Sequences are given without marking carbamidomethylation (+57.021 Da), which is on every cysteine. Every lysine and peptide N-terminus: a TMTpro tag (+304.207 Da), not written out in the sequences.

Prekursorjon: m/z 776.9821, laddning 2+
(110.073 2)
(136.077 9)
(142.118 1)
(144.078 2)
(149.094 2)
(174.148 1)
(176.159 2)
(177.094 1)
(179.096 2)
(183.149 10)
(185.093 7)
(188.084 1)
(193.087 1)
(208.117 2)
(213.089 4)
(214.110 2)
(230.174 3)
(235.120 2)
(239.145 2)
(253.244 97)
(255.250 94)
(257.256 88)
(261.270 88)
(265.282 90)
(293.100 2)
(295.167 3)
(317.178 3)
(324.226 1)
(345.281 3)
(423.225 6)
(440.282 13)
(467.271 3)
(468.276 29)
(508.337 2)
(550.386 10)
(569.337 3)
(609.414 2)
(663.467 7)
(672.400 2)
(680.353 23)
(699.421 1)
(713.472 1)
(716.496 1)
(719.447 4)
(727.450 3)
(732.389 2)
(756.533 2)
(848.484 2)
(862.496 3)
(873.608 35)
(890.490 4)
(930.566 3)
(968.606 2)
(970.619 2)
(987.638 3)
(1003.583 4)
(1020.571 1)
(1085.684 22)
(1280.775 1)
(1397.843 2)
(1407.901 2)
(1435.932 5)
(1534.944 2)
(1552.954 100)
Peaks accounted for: 136.077 (imm Y), 440.282 (a1), 468.276 (b1), 550.386 (y2), 663.467 (y3), 680.353 (b3), 862.496 (a5), 873.608 (y5), 890.490 (b5), 970.619 (y6-H2O), 1003.583 (b6), 1085.684 (y7), 1552.954 (p)
Best hit: YPDPLIKV
Est. probability: 90%
Chemical formula: C62[13C]14H123N11[15N]4O18; Theoretical neutral mass: 1551.9522 Da; Share of listed intensity explained: 31%; Bond coverage: 4 of 7; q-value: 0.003; Neutral mass: 1551.950 Da

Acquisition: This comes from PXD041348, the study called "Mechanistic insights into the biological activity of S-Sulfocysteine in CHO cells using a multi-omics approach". The sample material stems from Cricetulus griseus. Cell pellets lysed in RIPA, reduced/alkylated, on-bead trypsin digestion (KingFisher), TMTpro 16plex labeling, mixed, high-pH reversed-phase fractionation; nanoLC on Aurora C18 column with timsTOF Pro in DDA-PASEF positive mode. Experimental condition: run type: fraction series; strain: CHO-K1 GS; material: cells; extract: tryptic peptides, high pH reversed-phase fraction; fraction: fraction 3. Digestion protease: trypsin. Measured on timsTOF Pro.